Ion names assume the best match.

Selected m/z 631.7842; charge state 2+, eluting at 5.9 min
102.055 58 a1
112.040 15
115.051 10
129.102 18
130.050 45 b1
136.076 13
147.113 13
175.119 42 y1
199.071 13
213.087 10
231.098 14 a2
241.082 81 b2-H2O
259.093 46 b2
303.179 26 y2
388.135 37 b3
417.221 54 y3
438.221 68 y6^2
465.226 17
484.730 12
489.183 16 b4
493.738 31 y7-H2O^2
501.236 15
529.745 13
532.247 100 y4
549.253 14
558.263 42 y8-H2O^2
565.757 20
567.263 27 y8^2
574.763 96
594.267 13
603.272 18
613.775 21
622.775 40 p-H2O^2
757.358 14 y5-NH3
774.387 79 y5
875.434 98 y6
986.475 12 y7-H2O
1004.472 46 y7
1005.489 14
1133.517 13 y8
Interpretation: [+42.0106]-SEETK[+114.0429]DNQR (99%)
Mods: acetylation on the N-terminus and a diglycine remnant of ubiquitin on K5
Precursor error: +0.3 ppm
Backbone bonds with an ion: 8 of 8
Residues whose order the peaks leave open: none

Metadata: The biological material was derived from Arabidopsis thaliana. The sample: material: seedling; treatment: dexamethasone (DEX); dose: 10 uM; time: 6 h; medium: Murashige and Skoog medium; extract: ubiquitin remnant (K-ε-GG) peptide immunoprecipitation. Digestion protease: trypsin. Fragmentation by HCD; spectra measured on Q Exactive Plus.